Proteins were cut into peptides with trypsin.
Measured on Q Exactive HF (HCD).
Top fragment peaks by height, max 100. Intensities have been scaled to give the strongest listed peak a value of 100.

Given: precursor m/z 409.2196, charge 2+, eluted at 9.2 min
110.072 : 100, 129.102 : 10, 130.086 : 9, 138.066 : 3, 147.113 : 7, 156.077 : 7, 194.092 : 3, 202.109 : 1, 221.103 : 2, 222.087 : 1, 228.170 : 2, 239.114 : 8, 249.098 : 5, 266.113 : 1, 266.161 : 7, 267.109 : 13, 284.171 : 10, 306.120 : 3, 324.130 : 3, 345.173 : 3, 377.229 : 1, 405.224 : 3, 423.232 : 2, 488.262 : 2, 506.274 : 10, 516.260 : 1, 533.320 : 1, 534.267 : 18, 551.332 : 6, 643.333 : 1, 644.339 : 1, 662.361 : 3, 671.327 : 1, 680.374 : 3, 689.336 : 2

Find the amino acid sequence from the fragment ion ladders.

Given a precursor m/z of 409.2196 and a charge of 2+, the neutral mass equals 816.425 Da.

The y ladder begins at 19.018 (water plus a proton) and is read from the C-terminus:
y1 147.113: +128.095 = K
y2 284.171: +137.058 = H
y ion 551.332: +267.161 = a stretch that the mass alone does not identify
y ion 680.374: +129.042 = E
Delta (MH+ - last y): 137.06 = H

b series, read from the N-terminus, starting from a proton (1.007):
b2 267.109: +266.102 = a gap that could be E + H
b3 324.130: +57.021 = G
b5 534.267: +210.137 = a gap that could be L/I + P
b6 671.327: +137.060 = H
Going from the last b ion to the whole peptide (MH+ minus water): 128.09 = K

Partial sequence: HEG[210.137]HK.

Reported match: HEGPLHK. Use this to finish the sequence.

210.137 = PL (calculated 210.137)
Peptide mass: 816.424 Da (calculated).

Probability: 0.99
Interpreted peaks: Imm-H = 110.07 | y1-H2O = 129.10 | y1-NH3 = 130.09 | y1 = 147.11 | a2 = 239.11 | b2-H2O = 249.10 | y2-H2O = 266.16 | b2 = 267.11 | y2 = 284.17 | b3-H2O = 306.12 | b3 = 324.13 | internal GPLH = 405.22 | a5 = 506.27 | b5-H2O = 516.26 | b5 = 534.27 | y5 = 551.33 | a6 = 643.33 | y6-H2O = 662.36 | b6 = 671.33 | y6 = 680.37